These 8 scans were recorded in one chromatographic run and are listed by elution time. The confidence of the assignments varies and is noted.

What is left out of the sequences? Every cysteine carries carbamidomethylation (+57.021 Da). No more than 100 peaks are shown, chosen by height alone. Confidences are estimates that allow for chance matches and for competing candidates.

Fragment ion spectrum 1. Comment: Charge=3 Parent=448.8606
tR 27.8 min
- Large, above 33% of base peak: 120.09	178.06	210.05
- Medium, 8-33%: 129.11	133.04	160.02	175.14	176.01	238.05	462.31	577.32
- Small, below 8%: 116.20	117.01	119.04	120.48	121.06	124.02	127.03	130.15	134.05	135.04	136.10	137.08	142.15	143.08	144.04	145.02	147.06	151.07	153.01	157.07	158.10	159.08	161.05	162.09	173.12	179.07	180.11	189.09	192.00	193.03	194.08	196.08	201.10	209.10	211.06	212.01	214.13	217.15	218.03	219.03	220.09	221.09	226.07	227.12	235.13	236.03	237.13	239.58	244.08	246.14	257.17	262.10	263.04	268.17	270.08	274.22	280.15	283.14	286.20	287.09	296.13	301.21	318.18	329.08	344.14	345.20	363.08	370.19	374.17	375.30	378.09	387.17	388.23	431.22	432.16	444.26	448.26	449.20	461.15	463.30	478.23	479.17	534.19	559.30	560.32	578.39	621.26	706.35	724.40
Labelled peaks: 120.09 [immonium F], 175.14 [y1], 274.22 [y2], 301.21 [b3], 375.30 [y3], 462.31 [y4], 463.30 [y4 isotope], 577.32 [y5], 578.39 [y5 isotope], 621.26 [b5], 724.40 [y6]
Putative peptide: DKGCCFDSTVR
Posterior probability: 99%
Calculated mass: 1343.5598 Da
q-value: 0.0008
Order not fixed by the main ion series: D1-G3

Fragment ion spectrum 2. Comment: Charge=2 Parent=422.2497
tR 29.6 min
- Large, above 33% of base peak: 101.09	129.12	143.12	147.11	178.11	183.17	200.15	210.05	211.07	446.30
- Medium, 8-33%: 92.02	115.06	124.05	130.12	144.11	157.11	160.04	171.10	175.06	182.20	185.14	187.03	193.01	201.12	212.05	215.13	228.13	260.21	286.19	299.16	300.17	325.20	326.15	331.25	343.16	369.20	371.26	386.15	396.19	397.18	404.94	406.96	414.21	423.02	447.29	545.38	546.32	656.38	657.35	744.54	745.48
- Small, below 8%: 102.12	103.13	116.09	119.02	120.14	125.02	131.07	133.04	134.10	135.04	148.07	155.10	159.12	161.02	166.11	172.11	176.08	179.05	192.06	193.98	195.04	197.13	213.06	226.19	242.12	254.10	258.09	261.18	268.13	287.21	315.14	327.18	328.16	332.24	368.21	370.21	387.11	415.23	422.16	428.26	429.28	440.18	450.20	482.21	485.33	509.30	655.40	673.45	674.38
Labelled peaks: 129.12 [y1-H2O], 143.12 [a2], 147.11 [y1], 171.10 [b2], 260.21 [y2], 299.16 [b3], 331.25 [y3], 428.26 [y4-H2O], 429.28 [y4-NH3], 446.30 [y4], 447.29 [y4 isotope], 485.33 [a5], 545.38 [y5], 546.32 [y5 isotope], 655.40 [y6-H2O], 656.38 [y6-NH3], 657.35 [y6-NH3 isotope], 673.45 [y6], 674.38 [y6 isotope], 744.54 [y7], 745.48 [y7 isotope]
Putative peptide: VAQVDALK
Posterior probability: 99%
Calculated mass: 842.4862 Da
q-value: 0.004
Order not fixed by the main ion series: none

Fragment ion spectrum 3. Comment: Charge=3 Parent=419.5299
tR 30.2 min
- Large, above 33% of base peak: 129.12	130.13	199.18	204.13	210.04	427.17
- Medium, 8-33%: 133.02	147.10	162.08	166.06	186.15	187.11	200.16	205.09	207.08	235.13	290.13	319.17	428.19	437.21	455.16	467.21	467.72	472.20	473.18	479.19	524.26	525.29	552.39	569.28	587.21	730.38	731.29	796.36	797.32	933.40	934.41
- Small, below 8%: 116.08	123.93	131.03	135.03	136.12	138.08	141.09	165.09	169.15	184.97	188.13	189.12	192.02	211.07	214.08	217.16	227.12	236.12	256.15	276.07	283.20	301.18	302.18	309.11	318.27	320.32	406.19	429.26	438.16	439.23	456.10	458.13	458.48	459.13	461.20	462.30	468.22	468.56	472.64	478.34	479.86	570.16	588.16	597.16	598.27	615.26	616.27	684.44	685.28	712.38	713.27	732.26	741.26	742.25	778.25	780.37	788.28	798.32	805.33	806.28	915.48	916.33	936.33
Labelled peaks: no ion series assigned
Putative peptide: no peptide assigned

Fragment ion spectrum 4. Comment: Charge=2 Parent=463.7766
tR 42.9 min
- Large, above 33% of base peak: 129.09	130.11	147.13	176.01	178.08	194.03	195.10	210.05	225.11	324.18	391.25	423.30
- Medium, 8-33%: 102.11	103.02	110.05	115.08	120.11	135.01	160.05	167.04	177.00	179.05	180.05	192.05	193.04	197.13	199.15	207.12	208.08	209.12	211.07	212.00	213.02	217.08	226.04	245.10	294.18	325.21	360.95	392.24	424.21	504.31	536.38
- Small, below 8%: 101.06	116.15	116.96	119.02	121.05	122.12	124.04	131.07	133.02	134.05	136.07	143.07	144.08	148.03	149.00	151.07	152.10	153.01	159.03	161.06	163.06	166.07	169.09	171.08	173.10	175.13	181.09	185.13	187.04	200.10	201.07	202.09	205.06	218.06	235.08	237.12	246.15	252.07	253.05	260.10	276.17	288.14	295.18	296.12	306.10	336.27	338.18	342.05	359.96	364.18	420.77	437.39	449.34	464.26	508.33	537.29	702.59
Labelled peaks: 110.05 [immonium H], 120.11 [immonium F], 129.09 [y1-H2O], 147.13 [y1], 197.13 [a2], 207.12 [b2-H2O], 225.11 [b2], 276.17 [y2-H2O], 294.18 [y2], 306.10 [b3-H2O], 324.18 [b3], 391.25 [y3], 392.24 [y3 isotope], 423.30 [b4], 424.21 [b4 isotope], 504.31 [y4], 536.38 [b5], 537.29 [b5 isotope]
Putative peptide: SHVVIPFK
Posterior probability: 99%
Calculated mass: 925.5385 Da
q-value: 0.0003
Order not fixed by the main ion series: S1-H2

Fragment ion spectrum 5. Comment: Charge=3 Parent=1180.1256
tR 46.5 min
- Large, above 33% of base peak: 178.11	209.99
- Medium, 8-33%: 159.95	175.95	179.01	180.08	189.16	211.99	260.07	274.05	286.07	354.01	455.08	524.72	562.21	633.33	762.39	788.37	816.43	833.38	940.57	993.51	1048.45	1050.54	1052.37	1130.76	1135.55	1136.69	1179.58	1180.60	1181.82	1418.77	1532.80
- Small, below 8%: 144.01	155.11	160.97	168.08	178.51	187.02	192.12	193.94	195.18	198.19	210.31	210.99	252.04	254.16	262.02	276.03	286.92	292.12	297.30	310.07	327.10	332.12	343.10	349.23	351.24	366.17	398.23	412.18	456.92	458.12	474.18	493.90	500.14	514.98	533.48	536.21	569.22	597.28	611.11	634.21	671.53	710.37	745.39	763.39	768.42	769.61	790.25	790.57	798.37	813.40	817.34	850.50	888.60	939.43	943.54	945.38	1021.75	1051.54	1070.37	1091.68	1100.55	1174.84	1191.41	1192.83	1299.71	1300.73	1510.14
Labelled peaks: 562.21 [y5], 633.33 [y6], 634.21 [y6 isotope], 745.39 [y7-NH3], 762.39 [y7], 763.39 [y7 isotope], 788.37 [a8], 798.37 [b8-H2O], 816.43 [b8 or y8-NH3], 833.38 [y8], 993.51 [y9], 1050.54 [y10], 1051.54 [y10 isotope], 1191.41 [b12], 1418.77 [y14], 1532.80 [y16 or y32++]
Putative peptide: CPGCGQGVSAGCPGGCAEEDGGPAAEGCAEAGGCLR
Posterior probability: 90%
Calculated mass: 3537.3530 Da
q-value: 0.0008
Order not fixed by the main ion series: C1-C12, P13-G22, P23-E26, G32-R36

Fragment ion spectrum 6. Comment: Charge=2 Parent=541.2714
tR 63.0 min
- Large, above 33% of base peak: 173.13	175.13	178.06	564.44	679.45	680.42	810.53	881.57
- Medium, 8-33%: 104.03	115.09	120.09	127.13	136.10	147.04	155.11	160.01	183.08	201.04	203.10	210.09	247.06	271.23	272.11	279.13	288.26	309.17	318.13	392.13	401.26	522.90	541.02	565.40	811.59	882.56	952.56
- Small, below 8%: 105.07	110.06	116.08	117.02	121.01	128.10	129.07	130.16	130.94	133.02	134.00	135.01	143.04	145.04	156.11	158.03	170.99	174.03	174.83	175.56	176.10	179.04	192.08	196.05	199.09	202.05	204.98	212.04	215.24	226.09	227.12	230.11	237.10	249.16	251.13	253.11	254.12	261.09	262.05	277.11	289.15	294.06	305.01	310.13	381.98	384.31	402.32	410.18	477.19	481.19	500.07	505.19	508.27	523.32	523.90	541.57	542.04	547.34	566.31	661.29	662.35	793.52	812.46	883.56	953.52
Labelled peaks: 104.03 [immonium M], 136.10 [immonium Y], 173.13 [a2], 175.13 [y1], 183.08 [b2-H2O], 201.04 [b2], 254.12 [b3-H2O], 271.23 [y2-NH3], 288.26 [y2], 384.31 [y3-NH3], 401.26 [y3], 402.32 [y3 isotope], 547.34 [y4-NH3], 564.44 [y4], 565.40 [y4 isotope], 679.45 [y5], 680.42 [y5 isotope], 810.53 [y6], 811.59 [y6 isotope], 881.57 [y7], 882.56 [y7 isotope], 952.56 [y8]
Putative peptide: EAAMDYLLR
Posterior probability: 99%
Calculated mass: 1080.5274 Da
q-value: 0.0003
Order not fixed by the main ion series: none

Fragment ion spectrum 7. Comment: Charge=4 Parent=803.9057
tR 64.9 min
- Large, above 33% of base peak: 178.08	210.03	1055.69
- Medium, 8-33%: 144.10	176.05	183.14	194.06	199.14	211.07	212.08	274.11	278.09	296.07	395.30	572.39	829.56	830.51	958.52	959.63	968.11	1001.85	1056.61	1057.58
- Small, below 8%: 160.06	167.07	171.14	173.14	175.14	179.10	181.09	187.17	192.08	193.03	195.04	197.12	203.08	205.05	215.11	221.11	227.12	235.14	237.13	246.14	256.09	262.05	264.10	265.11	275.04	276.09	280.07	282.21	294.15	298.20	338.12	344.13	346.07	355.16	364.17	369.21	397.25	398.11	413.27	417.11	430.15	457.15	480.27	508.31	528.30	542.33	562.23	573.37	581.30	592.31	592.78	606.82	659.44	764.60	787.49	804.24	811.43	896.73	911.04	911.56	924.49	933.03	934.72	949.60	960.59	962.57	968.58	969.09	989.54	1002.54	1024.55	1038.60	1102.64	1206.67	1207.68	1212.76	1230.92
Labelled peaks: 175.14 [y1], 183.14 [a2], 395.30 [b4-H2O], 413.27 [b4], 572.39 [y5], 573.37 [y5 isotope], 659.44 [y6], 829.56 [y8], 830.51 [y8 isotope], 933.03 [y17++], 958.52 [y9], 962.57 [b9], 968.11 [y26+++], 989.54 [y18++], 1001.85 [y27+++], 1038.60 [y10-NH3], 1055.69 [y10], 1056.61 [y10 isotope]
Putative peptide: LPTTLELGHCIIHAENDDKPEGLSPSVNR
Posterior probability: 99%
Calculated mass: 3211.5932 Da
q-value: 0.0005
Order not fixed by the main ion series: L1-P2, L5-H9, C10-I11, H13-K19, G22-L23, P25-N28

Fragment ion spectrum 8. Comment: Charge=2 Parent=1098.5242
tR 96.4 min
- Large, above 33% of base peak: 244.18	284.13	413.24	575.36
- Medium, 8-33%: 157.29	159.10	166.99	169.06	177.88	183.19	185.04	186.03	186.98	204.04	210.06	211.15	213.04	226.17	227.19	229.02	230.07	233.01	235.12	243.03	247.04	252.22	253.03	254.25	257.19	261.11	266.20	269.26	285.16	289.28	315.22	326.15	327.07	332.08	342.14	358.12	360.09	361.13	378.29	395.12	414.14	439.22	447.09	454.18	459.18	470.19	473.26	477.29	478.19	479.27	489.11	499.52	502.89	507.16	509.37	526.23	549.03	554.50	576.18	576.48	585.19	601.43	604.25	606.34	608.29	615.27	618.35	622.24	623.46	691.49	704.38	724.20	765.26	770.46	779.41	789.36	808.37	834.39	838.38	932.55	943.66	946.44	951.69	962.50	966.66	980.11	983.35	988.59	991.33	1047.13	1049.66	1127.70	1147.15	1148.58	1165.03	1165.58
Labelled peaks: 166.99 [b2-H2O], 185.04 [b2], 226.17 [y2-H2O], 244.18 [y2], 266.20 [b3-H2O], 284.13 [b3], 315.22 [y3], 395.12 [b4-H2O], 413.24 [b4], 414.14 [b4 isotope], 526.23 [b5], 575.36 [y5], 576.18 [y5 isotope], 770.46 [b7], 1049.66 [y9]
Putative peptide: SPVELDEDFDVIFDPYAPK
Posterior probability: 99%
Calculated mass: 2195.0310 Da
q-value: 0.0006
Order not fixed by the main ion series: S1-P2, D6-E7, D8-D10, V11-D14, P15-Y16, P18-K19

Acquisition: Digest: trypsin. Fragmentation used: HCD. Fragment masses are of low resolution, good to about 0.5 m/z.